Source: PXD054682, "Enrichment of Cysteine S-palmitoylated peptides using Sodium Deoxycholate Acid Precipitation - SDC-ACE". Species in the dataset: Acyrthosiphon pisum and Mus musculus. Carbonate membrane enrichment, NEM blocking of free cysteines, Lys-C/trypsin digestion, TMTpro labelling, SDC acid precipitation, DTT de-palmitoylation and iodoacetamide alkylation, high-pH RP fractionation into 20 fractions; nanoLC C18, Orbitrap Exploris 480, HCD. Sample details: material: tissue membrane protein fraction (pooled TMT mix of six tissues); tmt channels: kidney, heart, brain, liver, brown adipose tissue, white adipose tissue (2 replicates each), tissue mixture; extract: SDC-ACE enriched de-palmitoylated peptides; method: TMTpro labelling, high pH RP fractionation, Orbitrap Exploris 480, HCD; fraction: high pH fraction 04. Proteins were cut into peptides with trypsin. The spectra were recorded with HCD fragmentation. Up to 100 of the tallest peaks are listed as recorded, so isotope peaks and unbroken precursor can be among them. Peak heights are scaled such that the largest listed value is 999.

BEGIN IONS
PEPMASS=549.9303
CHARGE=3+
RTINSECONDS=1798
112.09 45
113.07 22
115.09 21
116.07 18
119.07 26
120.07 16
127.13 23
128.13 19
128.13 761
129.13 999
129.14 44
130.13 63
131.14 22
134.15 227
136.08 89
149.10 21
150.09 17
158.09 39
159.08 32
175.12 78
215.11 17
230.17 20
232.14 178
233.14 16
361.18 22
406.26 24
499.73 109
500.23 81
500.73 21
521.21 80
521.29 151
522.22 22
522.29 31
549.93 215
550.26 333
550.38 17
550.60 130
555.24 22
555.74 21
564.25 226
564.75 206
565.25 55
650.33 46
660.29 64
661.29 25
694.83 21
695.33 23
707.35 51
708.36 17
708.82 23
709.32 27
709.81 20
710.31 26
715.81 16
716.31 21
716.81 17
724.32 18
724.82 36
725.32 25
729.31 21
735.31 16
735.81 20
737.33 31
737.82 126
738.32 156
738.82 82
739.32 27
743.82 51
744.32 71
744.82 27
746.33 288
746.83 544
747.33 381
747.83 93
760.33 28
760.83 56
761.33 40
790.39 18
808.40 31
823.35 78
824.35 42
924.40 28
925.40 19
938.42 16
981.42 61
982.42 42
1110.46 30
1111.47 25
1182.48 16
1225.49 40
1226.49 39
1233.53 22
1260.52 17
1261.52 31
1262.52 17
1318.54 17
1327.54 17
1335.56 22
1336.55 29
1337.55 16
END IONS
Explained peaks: 112.09 Imm-R-NH3, 127.13 tag reporter, 128.13 tag reporter, 128.13 tag reporter, 129.13 tag reporter, 129.14 tag reporter, 130.13 tag reporter, 131.14 tag reporter, 134.15 tag reporter, 136.08 Imm-Y, 158.09 y1-NH3, 159.08 internal-GT, 175.12 y1, 215.11 y2-NH3, 232.14 y2, 233.14 y2 isotope, 361.18 y3, 406.26 b1, 499.73 y8++, 500.23 y8++ isotope, 500.73 y8++ 2nd isotope, 521.21 y4, 521.29 b2, 522.22 y4 isotope, 522.29 b2 isotope, 549.93 prec+++, 550.26 prec+++ isotope, 550.60 prec+++ 2nd isotope, 555.24 y9-H2O++, 555.74 y9-H2O++ isotope, 564.25 y9++, 564.75 y9++ isotope, 565.25 y9++ 2nd isotope, 650.33 b3, 660.29 y5-NH3, 661.29 y5-NH3 isotope, 707.35 b4, 708.36 b4 isotope, 708.82 b9++, 709.32 b9++ isotope, 737.33 b10++, 790.39 b5-H2O, 808.40 b5, 823.35 y6-NH3, 824.35 y6-NH3 isotope, 924.40 y7-NH3, 925.40 y7-NH3 isotope, 981.42 y8-NH3, 982.42 y8-NH3 isotope, 1110.46 y9-NH3, 1111.47 y9-NH3 isotope, 1225.49 y10-NH3, 1226.49 y10-NH3 isotope
Top hit: [+304.2071]-TDEGTYRC[+57.0215]EGR
ID confidence: firm, 99%
PTMs: a TMTpro tag on the N-terminus and carbamidomethylation on C8; Molecular formula: C60[13C]7H107N19[15N]2O25S; Calculated monoisotopic mass: 1646.7643 Da; Precursor error: +2.9 ppm; Cleavages seen: 9 of 10; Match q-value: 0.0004; From protein: Neural cell adhesion molecule 1 (Ncam1, P13595); Measured neutral mass: 1646.769 Da